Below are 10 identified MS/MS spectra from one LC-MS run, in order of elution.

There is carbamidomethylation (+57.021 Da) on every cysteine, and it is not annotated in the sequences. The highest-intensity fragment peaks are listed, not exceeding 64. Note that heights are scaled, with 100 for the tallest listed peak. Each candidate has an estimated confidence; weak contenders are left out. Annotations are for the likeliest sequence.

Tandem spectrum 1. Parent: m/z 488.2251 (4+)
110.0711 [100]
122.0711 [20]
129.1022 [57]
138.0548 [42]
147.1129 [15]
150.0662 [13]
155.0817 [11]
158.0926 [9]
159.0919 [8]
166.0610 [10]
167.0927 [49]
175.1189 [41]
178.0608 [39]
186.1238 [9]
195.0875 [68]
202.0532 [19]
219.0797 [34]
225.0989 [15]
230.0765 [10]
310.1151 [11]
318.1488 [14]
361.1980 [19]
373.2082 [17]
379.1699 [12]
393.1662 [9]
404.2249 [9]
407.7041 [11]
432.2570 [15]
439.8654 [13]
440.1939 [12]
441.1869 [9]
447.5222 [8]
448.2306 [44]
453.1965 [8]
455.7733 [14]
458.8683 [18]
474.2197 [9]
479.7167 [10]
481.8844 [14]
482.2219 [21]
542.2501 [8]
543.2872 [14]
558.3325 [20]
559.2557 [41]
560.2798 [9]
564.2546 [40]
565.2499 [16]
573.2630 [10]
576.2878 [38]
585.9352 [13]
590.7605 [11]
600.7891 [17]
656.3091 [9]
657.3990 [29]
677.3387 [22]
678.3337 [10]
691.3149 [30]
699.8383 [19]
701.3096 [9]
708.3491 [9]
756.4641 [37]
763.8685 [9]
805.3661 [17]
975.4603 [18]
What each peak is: y1 +R 175.1189 | y2 +W 361.1980 | y3 +S 448.2306 | y4 +Q 576.2878 | y5 +D 691.3149 | y6 +N 805.3661 | y11++ 699.8383 | y12++ +Q 763.8685 | y14+++ +DN 585.9352 | b2 +GH 195.0875 | b3 +D 310.1151 | b10++ 573.2630 | b12+++ +ND 458.8683 | y1-NH3 158.0926 | y4-NH3 559.2557 | a2 167.0927 | internal-DN 230.0765 | Imm-H 110.0711 | Imm-W 159.0919
Peptide: GHDNQSRRGHNDQSWR
Match probability: 0.99

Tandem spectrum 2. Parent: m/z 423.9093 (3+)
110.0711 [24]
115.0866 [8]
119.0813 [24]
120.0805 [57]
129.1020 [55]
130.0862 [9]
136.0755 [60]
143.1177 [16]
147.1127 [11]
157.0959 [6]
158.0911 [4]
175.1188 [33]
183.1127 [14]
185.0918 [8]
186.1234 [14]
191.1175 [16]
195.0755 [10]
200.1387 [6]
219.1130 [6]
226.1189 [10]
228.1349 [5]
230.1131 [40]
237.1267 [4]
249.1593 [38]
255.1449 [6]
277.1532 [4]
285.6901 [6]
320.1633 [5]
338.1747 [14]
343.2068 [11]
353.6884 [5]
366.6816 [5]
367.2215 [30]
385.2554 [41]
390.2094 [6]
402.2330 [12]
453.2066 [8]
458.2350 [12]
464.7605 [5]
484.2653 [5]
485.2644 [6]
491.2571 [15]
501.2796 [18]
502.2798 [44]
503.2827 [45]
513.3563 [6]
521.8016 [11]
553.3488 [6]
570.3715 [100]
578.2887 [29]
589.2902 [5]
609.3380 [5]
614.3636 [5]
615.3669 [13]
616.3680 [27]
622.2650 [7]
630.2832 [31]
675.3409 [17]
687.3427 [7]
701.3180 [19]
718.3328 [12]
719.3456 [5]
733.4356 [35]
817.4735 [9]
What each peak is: y1 +K 147.1127 | y4 +PSA 402.2330 | y8 817.4735 | y10++ +PQ 521.8016 | b2 +IN 228.1349 | y1-H2O 129.1020 | y1-NH3 130.0862 | y9-NH3++ 464.7605 | a2 200.1387
Peptide: INPQSTVKPSAK
Match probability: 0.90

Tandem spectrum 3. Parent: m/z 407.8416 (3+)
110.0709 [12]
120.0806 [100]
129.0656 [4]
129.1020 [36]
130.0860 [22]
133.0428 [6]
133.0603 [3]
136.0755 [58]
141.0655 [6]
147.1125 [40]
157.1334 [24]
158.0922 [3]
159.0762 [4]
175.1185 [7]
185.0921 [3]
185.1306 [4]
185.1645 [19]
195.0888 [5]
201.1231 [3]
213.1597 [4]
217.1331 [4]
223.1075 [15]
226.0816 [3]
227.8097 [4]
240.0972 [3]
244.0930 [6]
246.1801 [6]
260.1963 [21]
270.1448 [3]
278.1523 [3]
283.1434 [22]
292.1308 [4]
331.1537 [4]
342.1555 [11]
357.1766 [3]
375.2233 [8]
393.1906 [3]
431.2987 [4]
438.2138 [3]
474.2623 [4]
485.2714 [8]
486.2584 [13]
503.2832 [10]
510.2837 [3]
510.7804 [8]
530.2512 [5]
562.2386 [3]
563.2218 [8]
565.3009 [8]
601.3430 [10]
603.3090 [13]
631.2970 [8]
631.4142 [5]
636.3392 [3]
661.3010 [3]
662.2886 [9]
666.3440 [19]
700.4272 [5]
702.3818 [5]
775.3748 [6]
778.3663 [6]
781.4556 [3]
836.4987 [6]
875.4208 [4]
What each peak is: y1 +R 175.1185 | y3 +MS 393.1906 | y4 +H 530.2512 | y5 +T 631.2970 | y6 +F 778.3663 | y7 +P 875.4208 | y7++ 438.2138 | y1-NH3 158.0922 | a2 159.0762 | Imm-H 110.0709 | Imm-F 120.0806 | Imm-C(cam) 133.0428
Peptide: ADCPFTHMSR
Match probability: 0.99

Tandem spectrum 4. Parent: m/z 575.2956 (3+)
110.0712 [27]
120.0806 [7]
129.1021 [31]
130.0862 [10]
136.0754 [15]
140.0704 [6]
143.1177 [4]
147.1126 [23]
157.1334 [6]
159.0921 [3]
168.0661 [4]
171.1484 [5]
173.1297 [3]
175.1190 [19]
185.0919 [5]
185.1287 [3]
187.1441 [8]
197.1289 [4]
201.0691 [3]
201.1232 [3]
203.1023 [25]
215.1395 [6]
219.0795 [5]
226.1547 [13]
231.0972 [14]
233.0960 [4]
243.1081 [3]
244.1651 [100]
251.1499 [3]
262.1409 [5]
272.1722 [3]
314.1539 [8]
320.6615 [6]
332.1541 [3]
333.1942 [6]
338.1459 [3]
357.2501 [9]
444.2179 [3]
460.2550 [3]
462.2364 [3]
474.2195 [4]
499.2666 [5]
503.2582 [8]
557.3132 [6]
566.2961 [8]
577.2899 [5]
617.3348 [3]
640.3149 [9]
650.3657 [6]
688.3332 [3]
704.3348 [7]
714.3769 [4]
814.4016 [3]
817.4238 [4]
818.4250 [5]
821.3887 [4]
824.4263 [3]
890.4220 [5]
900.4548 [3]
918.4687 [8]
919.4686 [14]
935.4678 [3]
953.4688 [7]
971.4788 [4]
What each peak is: y1 +R 175.1190 | y4 +VND 503.2582 | y5 +H 640.3149 | y5++ 320.6615 | b6 714.3769 | b9 +EGA 971.4788 | b9-H2O 953.4688 | a2 201.1232 | Imm-H 110.0712
Peptide: IDRLTDEGAIHVNDR
Match probability: 0.90

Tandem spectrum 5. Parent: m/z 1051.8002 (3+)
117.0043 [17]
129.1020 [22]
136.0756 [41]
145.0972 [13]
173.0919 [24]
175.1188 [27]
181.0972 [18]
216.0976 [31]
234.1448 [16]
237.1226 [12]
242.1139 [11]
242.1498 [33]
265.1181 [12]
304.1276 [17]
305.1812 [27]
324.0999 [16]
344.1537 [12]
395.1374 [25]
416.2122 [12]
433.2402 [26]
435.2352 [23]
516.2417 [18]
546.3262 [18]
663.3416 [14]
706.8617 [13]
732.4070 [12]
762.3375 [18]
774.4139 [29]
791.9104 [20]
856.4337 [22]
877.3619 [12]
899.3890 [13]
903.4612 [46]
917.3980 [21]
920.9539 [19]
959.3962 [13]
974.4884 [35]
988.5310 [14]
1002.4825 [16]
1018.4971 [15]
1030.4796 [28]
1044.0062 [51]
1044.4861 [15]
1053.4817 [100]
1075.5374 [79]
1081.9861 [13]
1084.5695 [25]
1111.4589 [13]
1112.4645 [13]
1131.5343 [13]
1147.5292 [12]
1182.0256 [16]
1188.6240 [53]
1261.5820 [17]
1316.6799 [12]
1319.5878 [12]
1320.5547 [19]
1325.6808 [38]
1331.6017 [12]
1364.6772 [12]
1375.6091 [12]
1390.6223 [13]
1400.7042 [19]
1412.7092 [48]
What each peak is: y2 +SK 234.1448 | y3 +A 305.1812 | y4 +Q 433.2402 | y5 +L 546.3262 | y6 +W 732.4070 | y8 +GN 903.4612 | y9 +D 1018.4971 | y10 +E 1147.5292 | y11 +N 1261.5820 | y12 +E 1390.6223 | y24++ 1319.5878 | b2 +AT 173.0919 | b5 +SQQ 516.2417 | y1-H2O 129.1020 | y4-NH3 416.2122 | b3-H2O 242.1139 | a2 145.0972 | internal-SQQ 344.1537
Peptide: ATSQQFEAEAADEKDAAENEDGNWLQASK
Match probability: 0.90

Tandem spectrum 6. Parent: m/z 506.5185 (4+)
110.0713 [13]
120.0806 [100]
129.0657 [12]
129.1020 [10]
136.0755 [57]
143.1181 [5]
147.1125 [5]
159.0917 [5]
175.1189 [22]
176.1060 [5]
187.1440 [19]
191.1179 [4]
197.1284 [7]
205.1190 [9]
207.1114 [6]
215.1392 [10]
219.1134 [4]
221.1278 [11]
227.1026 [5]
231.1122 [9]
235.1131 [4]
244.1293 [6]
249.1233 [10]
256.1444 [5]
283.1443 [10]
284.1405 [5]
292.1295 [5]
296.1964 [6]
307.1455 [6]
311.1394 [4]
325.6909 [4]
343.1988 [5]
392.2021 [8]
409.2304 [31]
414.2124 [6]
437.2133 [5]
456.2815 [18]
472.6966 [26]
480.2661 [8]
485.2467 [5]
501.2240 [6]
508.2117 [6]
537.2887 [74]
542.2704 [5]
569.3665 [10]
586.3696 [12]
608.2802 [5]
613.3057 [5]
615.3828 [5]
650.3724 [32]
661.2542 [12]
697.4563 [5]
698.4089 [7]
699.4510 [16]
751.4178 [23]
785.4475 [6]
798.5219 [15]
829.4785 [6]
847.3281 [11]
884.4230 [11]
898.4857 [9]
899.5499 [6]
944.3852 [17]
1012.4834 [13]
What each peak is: y1 +R 175.1189 | y3 +PH 409.2304 | y3++ 205.1190 | y4 +A 480.2661 | y5 +G 537.2887 | y6 +L 650.3724 | y6++ 325.6909 | y7 +T 751.4178 | y8 +F 898.4857 | b2 +GA 129.0657 | b3 +Y 292.1295 | b5 +IH 542.2704 | b6 +A 613.3057 | b10 1012.4834 | y3-NH3 392.2021 | internal-TL-CO 187.1440 | internal-TL-H2O 197.1284 | internal-TL 215.1392 | internal-FT-CO 221.1278 | internal-FT-H2O 231.1122 | internal-FT 249.1233 | internal-YIH 414.2124 | internal-HALD 437.2133 | internal-AYIH 485.2467 | Imm-H 110.0713 | Imm-F 120.0806 | Imm-Y 136.0755
Peptide: GAYIHALDNGLFTLGAPHR
Match probability: 0.99
Likely interfering peptide: KDVLIEFYAPWCGHCK, charge 4, m/z 506.49; its peaks: y1 147.1125 | b2 244.1293 | y2 307.1455 | b3 343.1988 | b4 456.2815 | y4 501.2240 | b5 569.3665 | y5 661.2542 | b6 698.4089 | y6 847.3281 | y7 944.3852

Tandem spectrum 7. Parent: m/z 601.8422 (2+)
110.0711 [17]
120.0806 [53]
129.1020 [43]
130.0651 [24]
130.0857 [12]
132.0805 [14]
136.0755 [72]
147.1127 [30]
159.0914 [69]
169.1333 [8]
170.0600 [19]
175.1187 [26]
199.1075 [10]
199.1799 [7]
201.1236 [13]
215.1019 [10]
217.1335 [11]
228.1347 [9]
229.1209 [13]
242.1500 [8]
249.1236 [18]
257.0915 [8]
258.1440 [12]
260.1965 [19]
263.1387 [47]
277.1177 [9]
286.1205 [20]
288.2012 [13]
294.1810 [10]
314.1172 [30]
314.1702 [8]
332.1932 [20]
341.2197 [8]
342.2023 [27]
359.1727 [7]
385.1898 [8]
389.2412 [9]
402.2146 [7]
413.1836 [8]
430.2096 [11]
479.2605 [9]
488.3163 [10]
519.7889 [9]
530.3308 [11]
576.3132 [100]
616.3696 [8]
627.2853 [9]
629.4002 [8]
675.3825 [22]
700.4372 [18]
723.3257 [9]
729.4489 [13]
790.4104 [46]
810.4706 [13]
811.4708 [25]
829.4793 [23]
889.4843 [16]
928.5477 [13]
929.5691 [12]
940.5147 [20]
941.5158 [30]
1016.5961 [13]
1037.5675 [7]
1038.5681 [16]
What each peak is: y1 +K 147.1127 | y3 +IE 389.2412 | y4 +V 488.3163 | y5 +Q 616.3696 | y6 +L 729.4489 | y8 +SL 929.5691 | y9 +S 1016.5961 | y1-H2O 129.1020 | y1-NH3 130.0857 | y2-H2O 258.1440 | b9-H2O 1038.5681 | Imm-W 159.0914
Peptide: WSSLLQVIEK
Match probability: 0.99
Likely interfering peptide: EFVEAVLELR, charge 2, m/z 602.83; its peaks: y1 175.1187 | b2 277.1177 | y2 288.2012 | y4 530.3308 | y5 629.4002 | y6 700.4372 | y7 829.4793 | y8 928.5477

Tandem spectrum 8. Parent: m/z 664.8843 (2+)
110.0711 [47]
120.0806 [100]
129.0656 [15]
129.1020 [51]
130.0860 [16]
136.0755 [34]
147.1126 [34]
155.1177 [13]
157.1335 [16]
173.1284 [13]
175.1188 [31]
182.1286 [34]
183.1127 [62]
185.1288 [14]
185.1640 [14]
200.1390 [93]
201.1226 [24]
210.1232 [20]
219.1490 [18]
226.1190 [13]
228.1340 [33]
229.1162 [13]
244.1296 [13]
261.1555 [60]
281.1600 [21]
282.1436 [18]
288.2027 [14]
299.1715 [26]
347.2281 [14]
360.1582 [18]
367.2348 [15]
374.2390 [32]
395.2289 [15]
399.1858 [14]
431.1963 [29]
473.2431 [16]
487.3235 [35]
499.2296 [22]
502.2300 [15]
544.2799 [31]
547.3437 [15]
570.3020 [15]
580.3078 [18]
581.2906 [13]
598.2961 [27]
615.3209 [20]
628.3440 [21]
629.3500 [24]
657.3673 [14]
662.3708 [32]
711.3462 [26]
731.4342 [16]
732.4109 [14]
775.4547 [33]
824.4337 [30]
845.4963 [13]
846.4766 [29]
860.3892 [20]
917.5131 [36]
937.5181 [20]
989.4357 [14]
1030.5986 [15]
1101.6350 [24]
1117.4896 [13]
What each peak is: y1 +K 147.1126 | y2 +N 261.1555 | y3 +I 374.2390 | y4 +L 487.3235 | y7 +DMI 846.4766 | y8 +A 917.5131 | y9 +L 1030.5986 | y10 +A 1101.6350 | b2 +QV 228.1340 | b3 +A 299.1715 | y1-H2O 129.1020 | y1-NH3 130.0860 | y2-NH3 244.1296 | b2-H2O 210.1232 | b3-H2O 281.1600 | b3-NH3 282.1436 | b4-NH3 395.2289 | b6-H2O 580.3078 | b6-NH3 581.2906 | b7-H2O 711.3462 | b8-H2O 824.4337 | b9-H2O 937.5181 | a2 200.1390 | internal-DMI 360.1582 | internal-LADM 431.1963 | internal-DMIL 473.2431
Peptide: QVALADMILINK
Match probability: 0.99
Likely interfering peptide: FVDHVFDEQVIDSLTVK, charge 3, m/z 664.34; its peaks: y3 347.2281 | b4 499.2296 | y5 547.3437 | b5 598.2961 | y6 662.3708 | y7 775.4547 | b7 860.3892 | b8 989.4357 | b9 1117.4896

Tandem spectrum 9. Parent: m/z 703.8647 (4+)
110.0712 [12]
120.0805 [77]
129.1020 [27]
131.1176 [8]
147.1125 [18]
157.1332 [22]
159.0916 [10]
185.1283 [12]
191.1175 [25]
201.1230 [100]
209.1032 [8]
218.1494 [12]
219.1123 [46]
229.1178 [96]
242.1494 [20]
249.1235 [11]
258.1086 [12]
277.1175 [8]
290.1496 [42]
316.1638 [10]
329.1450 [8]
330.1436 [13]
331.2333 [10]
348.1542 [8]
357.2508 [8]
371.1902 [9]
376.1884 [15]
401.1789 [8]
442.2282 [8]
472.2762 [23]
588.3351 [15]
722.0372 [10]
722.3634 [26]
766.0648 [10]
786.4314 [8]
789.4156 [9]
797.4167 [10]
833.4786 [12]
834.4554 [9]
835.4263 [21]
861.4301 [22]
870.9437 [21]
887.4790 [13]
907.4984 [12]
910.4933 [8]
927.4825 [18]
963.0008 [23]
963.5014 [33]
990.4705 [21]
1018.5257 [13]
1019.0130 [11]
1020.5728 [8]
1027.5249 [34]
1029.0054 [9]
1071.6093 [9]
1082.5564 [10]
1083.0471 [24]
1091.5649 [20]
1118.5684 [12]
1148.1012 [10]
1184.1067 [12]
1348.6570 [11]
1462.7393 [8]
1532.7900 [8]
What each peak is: y1 +K 147.1125 | y2 +A 218.1494 | y3 +L 331.2333 | y5 +QE 588.3351 | y8 +GTD 861.4301 | y9 +E 990.4705 | y10 +K 1118.5684 | y12 +TE 1348.6570 | y14 +AL 1532.7900 | y15++ +H 835.4263 | y16++ +A 870.9437 | y17++ +L 927.4825 | y18++ +A 963.0008 | y19++ +E 1027.5249 | y20++ +Q 1091.5649 | y21++ +L 1148.1012 | y22+++ +A 789.4156 | b2 +VE 229.1178 | b3 +F 376.1884 | y1-H2O 129.1020 | y13-H2O++ 722.3634 | y19-H2O++ 1018.5257 | y19-NH3++ 1019.0130 | y20-H2O++ 1082.5564 | y20-NH3++ 1083.0471 | a2 201.1230 | internal-AL-CO 157.1332 | internal-AL 185.1283 | internal-FA-CO 191.1175 | internal-AH 209.1032 | internal-FA 219.1123 | internal-LQ 242.1494 | internal-EF-CO 249.1235 | internal-QE 258.1086 | internal-EF 277.1175 | internal-FAA 290.1496 | internal-QEA 329.1450 | internal-EFA-H2O 330.1436 | internal-EFA 348.1542 | internal-LQE 371.1902 | internal-ALQE 442.2282 | internal-LTEK 472.2762 | Imm-H 110.0712 | Imm-F 120.0805 | y18++ 13C 963.5014
Peptide: VEFAALQEALAHALTEKEGTDQELAK
Match probability: 0.99

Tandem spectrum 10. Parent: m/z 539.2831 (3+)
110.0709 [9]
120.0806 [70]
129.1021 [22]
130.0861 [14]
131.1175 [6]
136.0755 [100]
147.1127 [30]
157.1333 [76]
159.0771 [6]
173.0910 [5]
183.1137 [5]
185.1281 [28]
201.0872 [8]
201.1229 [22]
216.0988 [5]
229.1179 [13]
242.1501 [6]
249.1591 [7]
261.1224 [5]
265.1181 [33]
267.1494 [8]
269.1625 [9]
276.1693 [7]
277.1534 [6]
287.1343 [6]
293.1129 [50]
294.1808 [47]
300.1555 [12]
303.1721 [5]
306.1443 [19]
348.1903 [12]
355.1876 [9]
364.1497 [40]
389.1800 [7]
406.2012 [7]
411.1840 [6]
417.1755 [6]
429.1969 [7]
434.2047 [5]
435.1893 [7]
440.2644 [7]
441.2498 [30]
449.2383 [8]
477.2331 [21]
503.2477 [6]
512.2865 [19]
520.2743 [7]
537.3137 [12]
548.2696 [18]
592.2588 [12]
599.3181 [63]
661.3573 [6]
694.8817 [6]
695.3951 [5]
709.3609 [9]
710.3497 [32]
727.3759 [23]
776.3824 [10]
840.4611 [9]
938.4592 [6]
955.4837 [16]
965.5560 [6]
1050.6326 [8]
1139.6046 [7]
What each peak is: y1 +K 147.1127 | y2 +F 294.1808 | y3 +F 441.2498 | y4 +A 512.2865 | y5 +S 599.3181 | y6 +Q 727.3759 | y7 +L 840.4611 | y8 +D 955.4837 | y10 +AL 1139.6046 | b2 +AL 185.1281 | b3 +Y 348.1903 | b4 +E 477.2331 | b5 +A 548.2696 | b6 +L 661.3573 | b7 +D 776.3824 | y1-H2O 129.1021 | y1-NH3 130.0861 | y2-H2O 276.1693 | y2-NH3 277.1534 | y6-H2O 709.3609 | y6-NH3 710.3497 | y6-H2O++ 355.1876 | y8-NH3 938.4592 | a2 157.1333 | a4 449.2383 | a5 520.2743 | internal-SA 159.0771 | internal-EA-CO 173.0910 | internal-EA 201.0872 | internal-LD-CO 201.1229 | internal-QS 216.0988 | internal-LD 229.1179 | internal-LQ 242.1501 | internal-YE-CO 265.1181 | internal-QSA 287.1343 | internal-YE 293.1129 | internal-ALD 300.1555 | internal-SAF 306.1443 | internal-YEA 364.1497 | internal-EALD 429.1969 | internal-QSAF 434.2047 | Imm-F 120.0806 | Imm-Y 136.0755
Peptide: ALYEALDLQSAFFK
Match probability: 0.99

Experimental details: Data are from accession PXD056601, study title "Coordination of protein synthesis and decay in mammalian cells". Species: Mus musculus. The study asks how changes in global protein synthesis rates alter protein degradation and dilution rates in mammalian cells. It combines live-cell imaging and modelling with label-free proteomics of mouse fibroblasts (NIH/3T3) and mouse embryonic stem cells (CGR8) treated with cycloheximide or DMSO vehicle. Cleavage enzyme: trypsin. Spectra were recorded on Orbitrap Exploris 480 using HCD fragmentation.